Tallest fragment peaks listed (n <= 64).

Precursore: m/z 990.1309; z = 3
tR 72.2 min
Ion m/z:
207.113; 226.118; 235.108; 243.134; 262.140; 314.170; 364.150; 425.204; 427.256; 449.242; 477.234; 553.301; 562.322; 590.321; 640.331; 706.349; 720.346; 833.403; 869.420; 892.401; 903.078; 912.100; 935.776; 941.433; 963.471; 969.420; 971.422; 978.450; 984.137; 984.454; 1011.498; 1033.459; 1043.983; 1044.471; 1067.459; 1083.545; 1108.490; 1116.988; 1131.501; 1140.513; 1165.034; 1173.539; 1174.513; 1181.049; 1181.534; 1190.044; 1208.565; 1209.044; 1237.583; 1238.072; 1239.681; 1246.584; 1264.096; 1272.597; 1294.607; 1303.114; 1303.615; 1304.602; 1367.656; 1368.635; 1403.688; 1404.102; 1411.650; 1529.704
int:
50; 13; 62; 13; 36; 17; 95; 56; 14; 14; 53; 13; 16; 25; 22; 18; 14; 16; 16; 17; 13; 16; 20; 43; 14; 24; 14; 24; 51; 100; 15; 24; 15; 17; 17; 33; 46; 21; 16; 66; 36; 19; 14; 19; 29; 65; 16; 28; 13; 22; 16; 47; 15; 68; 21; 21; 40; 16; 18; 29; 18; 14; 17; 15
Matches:
  YAELLVSQGVVNQPEYEEEISKYDK with a calcium ion in place of two protons (+37.947 Da); the site is not settled	fairly confident, 90%
Organism: Mus musculus | Neutral mass: 2967.371 Da
Assigned peaks: 207.113 is a2 | 226.118 is int. QP | 235.108 is b2 | 243.134 is int. EL | 262.140 is y2 | 314.170 is int. AEL | 364.150 is b3 | 425.204 is y3 | 427.256 is int. AELL | 449.242 is a4 | 477.234 is b4 | 553.301 is y4 | 562.322 is a5 | 590.321 is b5 | 640.331 is y5 | 912.100 is y23+++ | 935.776 is y24+++ | 984.137 is parent-H2O+++ | 984.454 is parent-NH3+++ | 1011.498 is y8 | 1131.501 is y19-H2O++ | 1140.513 is y19++ | 1181.049 is y20-H2O++ | 1181.534 is y20-NH3++ | 1190.044 is y20++ | 1237.583 is y21-H2O++ | 1238.072 is y21-NH3++ | 1246.584 is y21++ | 1264.096 is b22-NH3++ | 1272.597 is b22++ | 1294.607 is y22-NH3++ | 1303.114 is y22++ | 1303.615 is y10 | 1367.656 is y23++ | 1411.650 is b24++

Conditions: Organism: Mus musculus. Recorded for this sample: strain: NRAS-mutated mouse melanoma cells; material: cultured melanoma cells; medium: HAM F-12 with 10% fetal bovine serum; extract: anti-ARAF immunoprecipitation, on-bead tryptic digest. The peptides result from digestion with trypsin. Setup: Q Exactive HF-X, HCD.